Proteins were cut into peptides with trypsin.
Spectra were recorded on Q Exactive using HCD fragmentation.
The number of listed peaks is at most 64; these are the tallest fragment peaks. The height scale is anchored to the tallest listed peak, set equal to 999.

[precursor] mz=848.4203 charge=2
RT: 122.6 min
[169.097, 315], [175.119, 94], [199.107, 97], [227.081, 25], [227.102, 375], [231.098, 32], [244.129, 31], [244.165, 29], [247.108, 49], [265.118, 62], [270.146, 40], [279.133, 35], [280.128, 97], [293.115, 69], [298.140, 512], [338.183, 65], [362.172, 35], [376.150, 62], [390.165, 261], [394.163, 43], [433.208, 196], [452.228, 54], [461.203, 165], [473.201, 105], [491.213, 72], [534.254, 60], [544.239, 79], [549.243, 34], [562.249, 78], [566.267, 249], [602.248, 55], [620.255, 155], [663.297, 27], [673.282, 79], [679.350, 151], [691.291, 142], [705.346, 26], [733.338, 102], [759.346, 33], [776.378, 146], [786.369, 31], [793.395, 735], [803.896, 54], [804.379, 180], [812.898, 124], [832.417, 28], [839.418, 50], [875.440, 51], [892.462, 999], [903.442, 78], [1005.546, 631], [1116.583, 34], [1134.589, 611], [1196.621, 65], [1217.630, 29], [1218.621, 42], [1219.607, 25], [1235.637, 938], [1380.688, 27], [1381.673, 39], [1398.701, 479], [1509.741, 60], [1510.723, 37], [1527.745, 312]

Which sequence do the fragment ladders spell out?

The precursor has m/z 848.4203 and charge 2+, which gives a neutral mass of 1694.826 Da.

From a start of water plus a proton (19.018), the y ions read from the C-terminal end:
y1 175.119: +156.101 = R
y2 338.183: +163.064 = Y
y3 452.228: +114.045 = N
y4 566.267: +114.039 = N
y5 679.350: +113.083 = L/I
y6 793.395: +114.045 = N
y7 892.462: +99.067 = V
y8 1005.546: +113.084 = L/I
y9 1134.589: +129.043 = E
y10 1235.637: +101.048 = T
y11 1398.701: +163.064 = Y
y12 1527.745: +129.044 = E
Last y ion to whole peptide (MH+): 168.09 = maybe A + P; order not shown

From the N-terminus, the b series, with one proton (1.007) as its origin:
b2 169.097: +168.090 = maybe A + P; order not shown
b3 298.140: +129.043 = E
b4 461.203: +163.063 = Y
b5 562.249: +101.046 = T
b6 691.291: +129.042 = E
b7 804.379: +113.088 = L/I
b8 903.442: +99.063 = V

Combined: [168.090 Da]EYTELVNLNNYR. These steps give only the mass of each gap. Read L as L or I.

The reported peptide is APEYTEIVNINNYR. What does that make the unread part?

- AP: calculated 168.090, observed 168.090
Its calculated mass is 1694.826 Da, and the precursor gives 1694.826.

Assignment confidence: 99%
Ion assignments: 169.10 is b2, 175.12 is y1, 199.11 is int(PE-CO), 227.10 is int(PE), 231.10 is int(TE), 247.11 is int(YT-H2O), 265.12 is int(YT), 270.15 is a3, 280.13 is b3-H2O, 293.12 is int(EY), 298.14 is b3, 338.18 is y2, 376.15 is int(EYT-H2O), 390.17 is int(PEY), 394.16 is int(EYT), 433.21 is a4, 452.23 is y3, 461.20 is b4, 491.21 is int(PEYT), 534.25 is a5, 544.24 is b5-H2O, 549.24 is y4-NH3, 562.25 is b5, 566.27 is y4, 620.26 is int(PEYTE), 663.30 is a6, 673.28 is b6-H2O, 679.35 is y5, 691.29 is b6, 733.34 is int(PEYTEI), 776.38 is a7, 786.37 is b7-H2O, 793.40 is y6, 803.90 is y13-H2O++, 804.38 is b7, 812.90 is y13++, 839.42 is prec-H2O++, 875.44 is y7-NH3, 892.46 is y7, 903.44 is b8, 1005.55 is y8, 1116.58 is y9-H2O, 1134.59 is y9, 1217.63 is y10-H2O, 1218.62 is y10-NH3, 1235.64 is y10, 1380.69 is y11-H2O, 1381.67 is y11-NH3, 1398.70 is y11, 1509.74 is y12-H2O, 1510.72 is y12-NH3, 1527.75 is y12